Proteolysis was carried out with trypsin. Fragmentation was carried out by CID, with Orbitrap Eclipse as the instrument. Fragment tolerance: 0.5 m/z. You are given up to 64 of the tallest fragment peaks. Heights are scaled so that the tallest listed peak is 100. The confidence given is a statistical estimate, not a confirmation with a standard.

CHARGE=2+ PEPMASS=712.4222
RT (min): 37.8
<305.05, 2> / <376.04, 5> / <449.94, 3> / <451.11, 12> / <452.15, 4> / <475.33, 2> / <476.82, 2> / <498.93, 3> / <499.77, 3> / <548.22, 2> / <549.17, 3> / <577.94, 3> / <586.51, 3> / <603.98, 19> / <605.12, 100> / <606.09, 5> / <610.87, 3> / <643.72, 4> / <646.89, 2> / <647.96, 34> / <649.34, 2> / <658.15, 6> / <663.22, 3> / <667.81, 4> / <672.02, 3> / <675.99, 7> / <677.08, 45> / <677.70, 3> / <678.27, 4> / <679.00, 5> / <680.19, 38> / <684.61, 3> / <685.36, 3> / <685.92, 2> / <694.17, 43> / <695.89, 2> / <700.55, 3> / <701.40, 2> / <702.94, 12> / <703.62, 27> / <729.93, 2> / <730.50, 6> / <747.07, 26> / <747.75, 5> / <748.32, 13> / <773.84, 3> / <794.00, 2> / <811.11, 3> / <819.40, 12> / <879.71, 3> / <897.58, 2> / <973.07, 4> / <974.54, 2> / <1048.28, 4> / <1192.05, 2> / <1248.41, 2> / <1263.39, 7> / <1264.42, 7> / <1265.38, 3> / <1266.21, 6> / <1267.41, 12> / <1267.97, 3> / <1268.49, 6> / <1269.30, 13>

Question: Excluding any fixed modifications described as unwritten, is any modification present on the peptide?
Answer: Yes, the peptide has a TMTpro tag on the N-terminus and a TMTpro tag on K8.

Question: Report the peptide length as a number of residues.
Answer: 8 residues in total.

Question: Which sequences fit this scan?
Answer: [TMTpro]-ATQAAPEK[TMTpro] (confidence 0.95)

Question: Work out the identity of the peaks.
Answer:
mz,ion
376.04,b1
451.11,y1
452.15,y1+i
605.12,b3
606.09,b3+i
658.15,b4-18
677.08,y3
702.94,parent-18^2
747.07,b5
819.40,y5
1048.28,y7

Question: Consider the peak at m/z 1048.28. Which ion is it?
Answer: The ion y7 gives the peak at m/z 1048.28; it corresponds to the last 7 residues (TQAAPEK), charge 1+.